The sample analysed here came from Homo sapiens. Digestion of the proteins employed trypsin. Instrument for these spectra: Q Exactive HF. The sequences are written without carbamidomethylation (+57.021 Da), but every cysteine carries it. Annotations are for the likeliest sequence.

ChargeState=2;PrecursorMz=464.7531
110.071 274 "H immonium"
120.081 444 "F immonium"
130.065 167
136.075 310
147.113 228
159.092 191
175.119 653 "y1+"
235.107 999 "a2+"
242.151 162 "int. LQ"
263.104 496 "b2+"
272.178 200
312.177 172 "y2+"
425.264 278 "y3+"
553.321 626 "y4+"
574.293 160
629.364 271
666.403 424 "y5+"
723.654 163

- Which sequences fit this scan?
  1. DFLQLHR (0.99)

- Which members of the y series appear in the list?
  y1, y2, y3, y4 and y5.

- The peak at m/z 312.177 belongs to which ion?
  The ion observed at m/z 312.177 is y2+. It represents the last 2 residues (HR), charge 1+.

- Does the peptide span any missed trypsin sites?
  Missed sites: 0.